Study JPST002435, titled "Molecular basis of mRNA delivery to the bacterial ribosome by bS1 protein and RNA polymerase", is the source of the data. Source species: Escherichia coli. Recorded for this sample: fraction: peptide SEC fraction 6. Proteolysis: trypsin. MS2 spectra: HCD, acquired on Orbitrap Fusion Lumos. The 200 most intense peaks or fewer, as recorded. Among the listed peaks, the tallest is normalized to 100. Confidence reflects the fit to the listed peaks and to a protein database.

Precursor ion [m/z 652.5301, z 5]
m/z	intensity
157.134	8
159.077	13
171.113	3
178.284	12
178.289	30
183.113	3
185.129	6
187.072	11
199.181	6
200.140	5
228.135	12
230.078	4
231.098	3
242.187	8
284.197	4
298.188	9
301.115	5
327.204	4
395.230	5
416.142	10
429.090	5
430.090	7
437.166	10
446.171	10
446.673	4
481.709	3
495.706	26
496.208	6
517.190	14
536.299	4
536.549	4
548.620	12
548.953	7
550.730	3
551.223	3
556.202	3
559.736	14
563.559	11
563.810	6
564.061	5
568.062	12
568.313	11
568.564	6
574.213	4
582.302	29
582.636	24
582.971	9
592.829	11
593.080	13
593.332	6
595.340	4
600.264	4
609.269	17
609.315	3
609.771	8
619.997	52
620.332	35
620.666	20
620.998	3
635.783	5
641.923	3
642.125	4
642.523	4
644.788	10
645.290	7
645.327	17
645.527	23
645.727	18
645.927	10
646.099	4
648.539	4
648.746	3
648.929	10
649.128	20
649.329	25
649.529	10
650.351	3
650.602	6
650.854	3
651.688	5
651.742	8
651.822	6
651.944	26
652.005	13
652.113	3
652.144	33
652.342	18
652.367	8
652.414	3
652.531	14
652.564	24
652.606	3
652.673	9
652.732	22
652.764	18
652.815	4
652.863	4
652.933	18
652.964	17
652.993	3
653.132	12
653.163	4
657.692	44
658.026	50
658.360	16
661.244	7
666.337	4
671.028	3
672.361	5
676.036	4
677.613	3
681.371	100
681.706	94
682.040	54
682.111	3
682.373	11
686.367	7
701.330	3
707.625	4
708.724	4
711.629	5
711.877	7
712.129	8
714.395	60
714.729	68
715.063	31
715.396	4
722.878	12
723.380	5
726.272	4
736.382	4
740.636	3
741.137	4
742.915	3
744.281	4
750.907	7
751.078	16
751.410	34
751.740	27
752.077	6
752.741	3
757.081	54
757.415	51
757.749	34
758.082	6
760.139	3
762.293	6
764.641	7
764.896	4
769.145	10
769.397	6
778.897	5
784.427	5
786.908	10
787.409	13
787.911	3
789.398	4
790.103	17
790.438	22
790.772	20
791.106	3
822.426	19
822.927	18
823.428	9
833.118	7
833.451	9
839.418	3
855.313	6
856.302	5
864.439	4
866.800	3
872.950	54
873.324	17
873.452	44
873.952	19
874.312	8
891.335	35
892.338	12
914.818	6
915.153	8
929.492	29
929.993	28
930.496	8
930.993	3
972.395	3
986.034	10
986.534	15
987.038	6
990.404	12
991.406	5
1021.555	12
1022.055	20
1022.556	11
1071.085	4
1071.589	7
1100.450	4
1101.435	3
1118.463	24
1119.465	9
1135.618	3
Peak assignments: 839.418 y(7) | 609.315 y(10)^2+ +HLQ | 666.337 y(11)^2+ +N | 722.878 y(12)^2+ +I | 786.908 y(13)^2+ +Q | 822.426 y(14)^2+ +A | 548.620 y(14)^3+ | 872.950 y(15)^2+ +T | 582.302 y(15)^3+ | 929.492 y(16)^2+ +L | 619.997 y(16)^3+ | 986.034 y(17)^2+ +L | 657.692 y(17)^3+ | 1021.555 y(18)^2+ +A | 681.371 y(18)^3+ | 1071.085 y(19)^2+ +V | 714.395 y(19)^3+ | 757.081 y(20)^3+ +Q | 790.103 y(21)^3+ +V | 833.118 y(22)^3+ +E | 866.800 y(23)^3+ +T | 914.818 y(25)^3+ +GS | 187.072 b(2) +DA | 301.115 b(3) +N | 416.142 b(4) +D | 517.190 b(5) +T | 574.213 b(6) +G | 661.244 b(7) +S | 762.293 b(8) +T | 891.335 b(9) +E | 990.404 b(10) +V | 1118.463 b(11) +Q | 864.439 y(15)-NH3^2+ | 556.202 b(6)-H2O | 744.281 b(8)-H2O | 873.324 b(9)-H2O | 874.312 b(9)-NH3 | 972.395 b(10)-H2O | 1100.450 b(11)-H2O | 1101.435 b(11)-NH3 | 159.077 a(2) | 648.929 precursor-H2O^5+ | 649.128 precursor-NH3^5+ | 652.531 precursor^5+ | 157.134 AL-CO internal | 171.113 VA internal | 185.129 AL internal | 200.140 VQ-CO internal | 228.135 VQ internal | 230.078 ND internal | 231.098 TE internal | 284.197 VAL internal | 327.204 VQV internal | 548.953 y(14)^3+ 13C | 582.636 y(15)^3+ 13C | 582.971 y(15)^3+ 13C2 | 620.332 y(16)^3+ 13C | 620.666 y(16)^3+ 13C2 | 620.998 y(16)^3+ 13C3 | 649.329 precursor-NH3^5+ 13C | 649.529 precursor-NH3^5+ 13C2 | 658.026 y(17)^3+ 13C | 658.360 y(17)^3+ 13C2 | 681.706 y(18)^3+ 13C | 682.040 y(18)^3+ 13C2 | 682.373 y(18)^3+ 13C3 | 714.729 y(19)^3+ 13C | 715.063 y(19)^3+ 13C2 | 715.396 y(19)^3+ 13C3 | 723.380 y(12)^2+ 13C | 757.415 y(20)^3+ 13C | 757.749 y(20)^3+ 13C2 | 758.082 y(20)^3+ 13C3 | 787.409 y(13)^2+ 13C | 787.911 y(13)^2+ 13C2 | 790.438 y(21)^3+ 13C | 790.772 y(21)^3+ 13C2 | 791.106 y(21)^3+ 13C3 | 822.927 y(14)^2+ 13C | 823.428 y(14)^2+ 13C2 | 833.451 y(22)^3+ 13C | 873.452 y(15)^2+ 13C | 873.952 y(15)^2+ 13C2 | 892.338 b(9) 13C | 915.153 y(25)^3+ 13C | 929.993 y(16)^2+ 13C | 930.496 y(16)^2+ 13C2 | 930.993 y(16)^2+ 13C3 | 986.534 y(17)^2+ 13C | 987.038 y(17)^2+ 13C2 | 991.406 b(10) 13C | 1022.055 y(18)^2+ 13C | 1022.556 y(18)^2+ 13C2 | 1071.589 y(19)^2+ 13C | 1119.465 b(11) 13C
Plausible peptides:
* DANDTGSTEVQVALLTAQINHLQGHFAE(+14.02)HK | 50%
* DANDTGSTEVQVALLTAQINHLQGHFAEHK(+14.02) | 15%
Neutral mass: 3257.614 Da